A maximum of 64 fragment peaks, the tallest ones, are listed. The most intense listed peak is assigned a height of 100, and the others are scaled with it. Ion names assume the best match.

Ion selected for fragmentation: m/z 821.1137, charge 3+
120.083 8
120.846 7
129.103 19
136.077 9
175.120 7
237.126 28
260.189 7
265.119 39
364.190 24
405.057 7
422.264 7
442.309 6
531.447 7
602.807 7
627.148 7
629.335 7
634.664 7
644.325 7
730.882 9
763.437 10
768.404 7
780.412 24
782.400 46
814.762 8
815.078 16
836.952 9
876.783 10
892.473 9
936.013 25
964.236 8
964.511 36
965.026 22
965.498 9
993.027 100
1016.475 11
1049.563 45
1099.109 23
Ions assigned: y1+ +R = 175.120, y14++ = 730.882, y15++ +V = 780.412, y16++ +L = 836.952, y18++ +PT = 936.013, y19++ +G = 964.511, y20++ +G = 993.027, y21++ +L = 1049.563, y22++ +V = 1099.109, b2+ +TY = 265.119, b3+ +V = 364.190, a2+ = 237.126, immonium Y = 136.077
Interpretation: TYVLGGPTLVQDISGATRLAGTDR
Estimated confidence: 90%
Close rivals: -
Mods: none
Molecular formula: C106H177N31O36
Theoretical neutral mass: 2460.2973 Da
Error: +8.9 ppm
Intensity explained: 60%
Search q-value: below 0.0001
Protein: Carboxypeptidase, regulatory domain protein (DEACI_0243, A0A8S0XUP0)
Position in protein: 203-226
Observed mass: 2460.319 Da

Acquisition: Sample source (organism): Acididesulfobacillus acetoxydans. Sample conditions: strain: DSM 29876; material: cells; medium: anoxic basal medium with glycerol and yeast extract; time: mid-exponential phase; treatment: sulfate as electron acceptor (20 mM sulfate). Digest: trypsin. Fragmentation was carried out by HCD, with Orbitrap Exploris 480 as the instrument.